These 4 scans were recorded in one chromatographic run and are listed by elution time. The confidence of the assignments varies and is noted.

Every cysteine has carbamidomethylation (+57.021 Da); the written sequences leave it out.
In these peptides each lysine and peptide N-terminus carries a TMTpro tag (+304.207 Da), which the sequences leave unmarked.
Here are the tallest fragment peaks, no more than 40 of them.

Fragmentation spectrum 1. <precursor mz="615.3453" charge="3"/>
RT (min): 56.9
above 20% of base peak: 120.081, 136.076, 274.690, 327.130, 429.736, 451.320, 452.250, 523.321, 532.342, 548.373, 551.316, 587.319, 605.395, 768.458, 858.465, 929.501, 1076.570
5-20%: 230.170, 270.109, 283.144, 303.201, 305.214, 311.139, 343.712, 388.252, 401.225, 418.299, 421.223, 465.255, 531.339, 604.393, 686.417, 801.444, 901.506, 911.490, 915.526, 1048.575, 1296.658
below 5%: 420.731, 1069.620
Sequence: LNPGDGAFYGPK
Chance of being right: 0.65
Competing matches: INPGDGAFYGPK (0.35)
Mass alone cannot separate the I and L versions.
Peak assignments under the best match: y1 at 451.320, y2 at 548.373, y2++ at 274.690, y3 at 605.395, y3++ at 303.201, y4 at 768.458, y5 at 915.526, b1 at 418.299, b2 at 532.342, b4 at 686.417, b5 at 801.444, b6 at 858.465, b7 at 929.501, b8 at 1076.570, b10 at 1296.658, b7-H2O at 911.490, a7 at 901.506, a8 at 1048.575, PGD internal at 270.109, FY-CO internal at 283.144, FY internal at 311.139, PGDG internal at 327.130, immonium F at 120.081, immonium Y at 136.076, cleaved tag at 305.214

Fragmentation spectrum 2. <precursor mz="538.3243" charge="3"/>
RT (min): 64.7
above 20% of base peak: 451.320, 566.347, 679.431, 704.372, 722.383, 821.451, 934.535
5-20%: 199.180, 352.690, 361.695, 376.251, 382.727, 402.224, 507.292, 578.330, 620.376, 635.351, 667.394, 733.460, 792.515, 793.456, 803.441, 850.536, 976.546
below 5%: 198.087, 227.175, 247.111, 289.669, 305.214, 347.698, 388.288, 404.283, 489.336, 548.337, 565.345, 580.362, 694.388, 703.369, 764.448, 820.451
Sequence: AMAGSVLLDK
Chance of being right: 0.99
Competing matches: none found
Peak assignments: y1 at 451.320, y2 at 566.347, y3 at 679.431, y4 at 792.515, b1 at 376.251, b2 at 507.292, b3 at 578.330, b4 at 635.351, b5 at 722.383, b6 at 821.451, b7 at 934.535, y2-H2O at 548.337, b5-H2O at 704.372, b6-H2O at 803.441, a5 at 694.388, a6 at 793.456, LL-CO internal at 199.180, LL internal at 227.175, cleaved tag at 305.214

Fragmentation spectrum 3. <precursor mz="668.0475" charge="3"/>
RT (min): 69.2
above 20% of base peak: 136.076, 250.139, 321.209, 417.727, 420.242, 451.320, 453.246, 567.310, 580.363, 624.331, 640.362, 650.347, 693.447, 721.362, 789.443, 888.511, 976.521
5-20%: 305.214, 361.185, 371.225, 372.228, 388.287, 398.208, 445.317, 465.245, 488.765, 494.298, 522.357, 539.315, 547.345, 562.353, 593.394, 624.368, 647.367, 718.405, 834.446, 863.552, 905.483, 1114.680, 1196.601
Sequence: CQQLAAYGILEK
Chance of being right: 0.99
Competing matches: none found
Peak assignments: y1 at 451.320, y2 at 580.363, y3 at 693.447, y5 at 863.552, b1 at 465.245, b3 at 721.362, b4 at 834.446, b5 at 905.483, b6 at 976.521, b8 at 1196.601, y2-H2O at 562.353, immonium Y at 136.076, cleaved tag at 305.214

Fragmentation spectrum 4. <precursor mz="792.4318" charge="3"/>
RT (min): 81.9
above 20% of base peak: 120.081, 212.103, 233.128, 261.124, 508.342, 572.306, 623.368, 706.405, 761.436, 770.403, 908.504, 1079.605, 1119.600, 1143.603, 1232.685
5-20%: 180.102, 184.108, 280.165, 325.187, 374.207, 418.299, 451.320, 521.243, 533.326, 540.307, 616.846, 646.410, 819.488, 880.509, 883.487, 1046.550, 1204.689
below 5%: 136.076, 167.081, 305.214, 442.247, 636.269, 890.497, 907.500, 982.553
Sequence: LDLDFPNLPYLM[Oxidation]DGK
Chance of being right: 0.99
Competing matches: none found
Peak assignments: y1 at 451.320, y2 at 508.342, y3 at 623.368, y4 at 770.403, y5 at 883.487, y5++ at 442.247, y6 at 1046.550, y7 at 1143.603, y7++ at 572.306, b1 at 418.299, b2 at 533.326, b3 at 646.410, b4 at 761.436, b5 at 908.504, b7 at 1119.600, b8 at 1232.685, y4-CH4SO at 706.405, y5-CH4SO at 819.488, y6-CH4SO at 982.553, y7-CH4SO at 1079.605, y7-CH4SO++ at 540.307, b5-H2O at 890.497, a5 at 880.509, a8 at 1204.689, PN-CO internal at 184.108, PN internal at 212.103, PY-CO internal at 233.128, PY internal at 261.124, PNL internal at 325.187, LPY internal at 374.207, PYLM[Oxidation] internal at 521.243, PYLM[Oxidation]D internal at 636.269, immonium F at 120.081, immonium Y at 136.076, cleaved tag at 305.214

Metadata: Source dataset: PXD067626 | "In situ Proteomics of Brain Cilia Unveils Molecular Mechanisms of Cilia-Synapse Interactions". Species: Mus musculus. Sample conditions: extract: streptavidin-enriched biotinylated proteins; fraction: fraction 8. Proteolytic enzyme: trypsin. Ion dissociation was performed by HCD.